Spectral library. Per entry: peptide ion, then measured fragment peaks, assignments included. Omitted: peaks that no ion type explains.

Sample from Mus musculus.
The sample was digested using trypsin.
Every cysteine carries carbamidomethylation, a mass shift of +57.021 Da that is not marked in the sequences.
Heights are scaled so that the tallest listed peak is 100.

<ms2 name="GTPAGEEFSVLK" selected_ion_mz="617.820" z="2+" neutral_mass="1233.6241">
<x>120.081 129.102 130.086 131.081 147.113 159.076 226.117 260.197 359.269 446.295 484.202 538.783 593.367 722.407 908.474 979.509 1076.557</x>
<rel_int>23 69 21 13 54 13 14 18 8 9 8 100 8 14 75 70 28</rel_int>
<ion>"imm. F" "y1-H2O" "y1-NH3" "a2" "y1" "b2" "internal PAG" "y2" "y3" "y4" "internal PAGEE" "y10^2" "y5" "y6" "y8" "y9" "y10"</ion>
</ms2>
Certainty: 99%

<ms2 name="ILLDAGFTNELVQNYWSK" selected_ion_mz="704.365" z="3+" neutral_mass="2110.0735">
<x>101.071 102.055 120.081 129.102 130.087 136.076 147.113 159.091 199.180 216.098 216.134 226.082 227.175 228.134 229.118 234.145 243.109 244.092 250.119 278.114 300.154 342.174 345.140 357.177 363.165 391.160 404.193 406.172 420.224 455.284 464.190 470.262 492.207 505.241 526.323 592.251 680.298 697.329 730.417 807.376 808.365 825.387 907.431 924.458 945.495 1037.542 1057.528 1074.546 1166.586 1280.630</x>
<rel_int>7 26 31 13 8 16 18 28 100 16 9 16 77 11 8 52 13 24 6 9 11 6 15 14 7 9 13 18 52 9 9 10 7 10 8 7 8 49 14 16 52 79 7 92 9 33 7 33 12 7</rel_int>
<ion>"imm. Q" "imm. E" "imm. F" "y1-H2O" "y1-NH3" "imm. Y" "y1" "imm. W" "a2" "internal TN" "y2-H2O" "internal NE-H2O" "b2" "internal VQ" "internal LD" "y2" "internal QN" "internal NE" "internal NY-CO" "internal NY" "internal LDA" "internal VQN" "internal TNE" "internal NEL" "internal FTN" "internal DAGF" "y6-H2O^2" "internal QNY" "y3" "b4" "internal NYW" "internal ELVQ" "internal FTNE" "internal VQNY" "b5" "internal QNYW" "y5-NH3" "y5" "b7" "y6-H2O" "y6-NH3" "y6" "y7-NH3" "y7" "b9" "y8" "b10-NH3" "b10" "y9" "y10"</ion>
</ms2>
Certainty: 99%